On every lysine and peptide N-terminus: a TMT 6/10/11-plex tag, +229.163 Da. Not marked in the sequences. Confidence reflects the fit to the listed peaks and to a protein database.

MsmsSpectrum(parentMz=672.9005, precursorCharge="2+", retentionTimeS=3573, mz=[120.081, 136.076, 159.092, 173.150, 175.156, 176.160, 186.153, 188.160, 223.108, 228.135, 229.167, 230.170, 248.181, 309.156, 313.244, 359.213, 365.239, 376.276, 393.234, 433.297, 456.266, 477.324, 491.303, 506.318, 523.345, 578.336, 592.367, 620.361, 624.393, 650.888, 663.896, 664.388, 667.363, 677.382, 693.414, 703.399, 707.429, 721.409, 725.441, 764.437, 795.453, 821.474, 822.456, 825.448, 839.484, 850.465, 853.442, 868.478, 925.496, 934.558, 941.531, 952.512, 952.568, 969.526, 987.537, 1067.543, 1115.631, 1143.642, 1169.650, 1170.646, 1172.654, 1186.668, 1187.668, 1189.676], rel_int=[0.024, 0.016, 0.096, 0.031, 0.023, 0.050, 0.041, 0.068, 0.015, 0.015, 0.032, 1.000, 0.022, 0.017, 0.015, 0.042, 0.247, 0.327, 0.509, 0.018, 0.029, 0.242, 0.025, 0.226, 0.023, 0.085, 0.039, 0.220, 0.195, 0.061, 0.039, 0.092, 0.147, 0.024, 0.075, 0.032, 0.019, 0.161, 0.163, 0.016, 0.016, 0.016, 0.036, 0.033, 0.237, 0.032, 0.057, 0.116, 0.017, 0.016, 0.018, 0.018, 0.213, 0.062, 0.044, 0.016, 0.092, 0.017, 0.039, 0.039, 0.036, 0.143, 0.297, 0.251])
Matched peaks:
376.28 → y1
477.32 → y2
624.39 → y3
725.44 → y4
839.48 → y5
952.57 → y6
393.23 → b1
506.32 → b2
620.36 → b3
721.41 → b4
868.48 → b5
969.53 → b6
707.43 → y4-H2O
821.47 → y5-H2O
822.46 → y5-NH3
934.56 → y6-H2O
703.40 → b4-H2O
850.47 → b5-H2O
365.24 → a1
592.37 → a3
693.41 → a4
941.53 → a6
663.90 → precursor-H2O 2+
664.39 → precursor-NH3 2+
228.14 → internal-LN
120.08 → F immonium
136.08 → Y immonium
230.17 → intact tag
Potential peptides: {"YLNTFTK": "firm"}
Chemical formula: C58[13C]8H103N11[15N]2O16 | Intensity explained: 69% | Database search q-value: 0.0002 | Taxon: Drosophila melanogaster | Residues the ladder does not order: none
Likely co-fragmented peptide: EPPNWVTDSSVSDK, charge 3, m/z 673.69; its peaks: b2 456.27, y2 491.30, y3 578.34, b4 667.36, y5 764.44, b5 853.44, b6 952.51, y8 1067.54

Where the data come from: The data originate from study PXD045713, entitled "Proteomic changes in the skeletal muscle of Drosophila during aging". The biological material was derived from Drosophila melanogaster. Recorded for this sample: run type: fraction series; strain: w1118; material: thorax (skeletal muscle), male; mixed conditions: age 1 week and 8 weeks; fraction: 11. The enzyme used for digestion was trypsin. The mass spectrometer used was Orbitrap Fusion, with HCD as the fragmentation method.